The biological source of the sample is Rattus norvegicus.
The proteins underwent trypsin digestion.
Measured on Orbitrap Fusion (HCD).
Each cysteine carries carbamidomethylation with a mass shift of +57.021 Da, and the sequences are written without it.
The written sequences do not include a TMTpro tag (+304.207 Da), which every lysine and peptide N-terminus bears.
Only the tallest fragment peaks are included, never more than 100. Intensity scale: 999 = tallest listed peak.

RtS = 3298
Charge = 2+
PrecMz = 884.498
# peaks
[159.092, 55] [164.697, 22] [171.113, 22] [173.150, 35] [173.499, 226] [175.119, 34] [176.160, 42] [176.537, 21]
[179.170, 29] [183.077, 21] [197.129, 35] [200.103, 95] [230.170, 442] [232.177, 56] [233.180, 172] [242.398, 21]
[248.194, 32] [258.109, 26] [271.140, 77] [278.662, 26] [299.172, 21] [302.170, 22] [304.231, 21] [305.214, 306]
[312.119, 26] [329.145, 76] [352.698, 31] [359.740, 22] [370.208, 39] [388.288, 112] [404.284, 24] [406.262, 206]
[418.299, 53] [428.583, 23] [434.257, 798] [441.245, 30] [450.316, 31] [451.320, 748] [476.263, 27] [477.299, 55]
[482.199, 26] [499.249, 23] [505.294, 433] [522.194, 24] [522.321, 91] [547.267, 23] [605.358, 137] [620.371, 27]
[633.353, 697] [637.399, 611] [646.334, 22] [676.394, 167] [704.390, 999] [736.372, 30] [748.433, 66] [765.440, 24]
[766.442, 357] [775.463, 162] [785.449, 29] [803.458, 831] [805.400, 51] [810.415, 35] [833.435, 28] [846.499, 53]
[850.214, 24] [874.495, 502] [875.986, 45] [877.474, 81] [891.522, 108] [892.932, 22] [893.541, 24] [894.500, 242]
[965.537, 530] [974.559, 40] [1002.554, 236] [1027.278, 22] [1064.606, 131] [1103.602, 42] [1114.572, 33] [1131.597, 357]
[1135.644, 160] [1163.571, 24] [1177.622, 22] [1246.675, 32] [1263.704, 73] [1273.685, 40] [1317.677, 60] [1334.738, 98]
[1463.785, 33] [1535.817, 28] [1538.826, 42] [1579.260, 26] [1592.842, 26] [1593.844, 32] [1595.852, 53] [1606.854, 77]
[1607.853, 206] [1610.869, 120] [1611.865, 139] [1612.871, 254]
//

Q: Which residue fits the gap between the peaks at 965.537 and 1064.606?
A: Taking the difference yields 99.069, in agreement with valine (V), residue mass 99.068.

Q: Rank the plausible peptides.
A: {"EAQAVAQEWK": "near certain"}

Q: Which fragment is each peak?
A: 704.390 [b4], 803.458 [b5], 434.257 [b1], 451.320 [y1], 633.353 [b3], 637.399 [y2], 965.537 [y5], 874.495 [b6], 505.294 [b2], 766.442 [y3], 1131.597 [b8], 305.214 [whole tag], 894.500 [y4], 1002.554 [b7], 406.262 [a1], 676.394 [a4], 775.463 [a5], 1135.644 [y7], 605.358 [a3], 1064.606 [y6], 1334.738 [y9], 200.103 [int AQ], 877.474 [y4-NH3], 271.140 [int AQA], 329.145 [int AQE], 1263.704 [y8], 748.433 [y3-H2O], 1317.677 [b9], 477.299 [a2], 159.092 [imm. W], 846.499 [a6], 875.986 [precursor-NH3^2], 1103.602 [a8], 974.559 [a7], 370.208 [int AQAV], 1114.572 [b8-NH3], 1246.675 [y8-NH3], 785.449 [b5-H2O], 620.371 [y2-NH3], 258.109 [int QE], 171.113 [int AV], 299.172 [int QAV]

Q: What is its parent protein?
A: DIRAS family GTPase 1 (Diras1, D4A304), residues 134 to 143.

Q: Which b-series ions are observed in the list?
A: b1, b2, b3, b4, b5, b6, b7, b8 and b9.